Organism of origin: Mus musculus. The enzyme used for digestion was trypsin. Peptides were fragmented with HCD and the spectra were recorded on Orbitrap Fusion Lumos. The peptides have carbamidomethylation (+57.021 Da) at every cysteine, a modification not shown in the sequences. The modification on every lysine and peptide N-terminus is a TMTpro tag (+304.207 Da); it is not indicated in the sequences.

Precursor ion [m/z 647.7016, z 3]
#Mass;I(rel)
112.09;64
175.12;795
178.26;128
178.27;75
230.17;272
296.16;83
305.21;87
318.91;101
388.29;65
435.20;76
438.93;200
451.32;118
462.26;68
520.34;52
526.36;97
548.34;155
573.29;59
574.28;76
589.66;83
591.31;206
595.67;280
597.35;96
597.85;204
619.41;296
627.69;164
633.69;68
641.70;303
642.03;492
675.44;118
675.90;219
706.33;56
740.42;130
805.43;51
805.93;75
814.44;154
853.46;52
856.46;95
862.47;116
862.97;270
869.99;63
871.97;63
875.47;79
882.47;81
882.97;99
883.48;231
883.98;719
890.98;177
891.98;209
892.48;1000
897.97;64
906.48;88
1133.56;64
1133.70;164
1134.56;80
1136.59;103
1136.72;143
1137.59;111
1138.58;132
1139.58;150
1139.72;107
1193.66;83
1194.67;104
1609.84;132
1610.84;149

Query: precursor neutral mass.
By the relation M = (m/z − 1.00728) × 3, M is 1940.083 Da.

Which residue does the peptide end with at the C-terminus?
Arginine, R.

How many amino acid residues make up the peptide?
It contains 10 residues.

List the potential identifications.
{"QKLQEDEMRR": "99%"}

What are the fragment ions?
175.12	y1
462.26	y3
591.31	y4
296.16	y4(2+)
706.33	y5
675.90	b6(2+)
740.42	b7(2+)
573.29	y4-H2O
574.28	y4-NH3
875.47	b9-NH3(2+)
641.70	parent-H2O(3+)
642.03	parent-NH3(3+)
112.09	Imm-R-NH3
305.21	intact tag

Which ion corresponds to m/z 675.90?
Peak at m/z 675.90, assigned b6(2+): the first 6 residues (QKLQED), charge 2+.

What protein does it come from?
UBX domain-containing protein 1 (Ubxn1, Q922Y1), residues 136 to 145.

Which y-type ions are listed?
y1, y3, y4 and y5.

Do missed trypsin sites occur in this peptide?
The missed-cleavage count is 2, with no cut after K2 and R9.